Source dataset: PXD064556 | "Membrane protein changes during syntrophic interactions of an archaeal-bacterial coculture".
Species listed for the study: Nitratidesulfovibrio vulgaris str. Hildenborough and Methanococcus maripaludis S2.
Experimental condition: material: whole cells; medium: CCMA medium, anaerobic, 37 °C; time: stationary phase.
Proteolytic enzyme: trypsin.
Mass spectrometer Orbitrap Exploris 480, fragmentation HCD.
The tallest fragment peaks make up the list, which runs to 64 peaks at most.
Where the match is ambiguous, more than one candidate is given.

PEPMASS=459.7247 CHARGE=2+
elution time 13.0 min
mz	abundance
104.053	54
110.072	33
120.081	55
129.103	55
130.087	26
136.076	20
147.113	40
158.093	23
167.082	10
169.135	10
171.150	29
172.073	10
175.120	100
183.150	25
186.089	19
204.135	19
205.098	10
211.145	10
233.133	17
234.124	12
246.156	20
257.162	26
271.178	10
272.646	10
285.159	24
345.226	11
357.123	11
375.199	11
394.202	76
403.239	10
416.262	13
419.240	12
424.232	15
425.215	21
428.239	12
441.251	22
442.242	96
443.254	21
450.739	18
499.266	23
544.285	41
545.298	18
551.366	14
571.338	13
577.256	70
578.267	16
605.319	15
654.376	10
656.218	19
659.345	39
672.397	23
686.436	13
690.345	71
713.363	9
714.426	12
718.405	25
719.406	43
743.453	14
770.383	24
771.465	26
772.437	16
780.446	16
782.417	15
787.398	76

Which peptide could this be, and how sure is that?
MPLSDEAR, confident

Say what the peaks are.
175.120 -> y1, 246.156 -> y2, 375.199 -> y3, 577.256 -> y5, 690.345 -> y6, 787.398 -> y7, 394.202 -> y7^2, 158.093 -> y1-17, 104.053 -> immonium M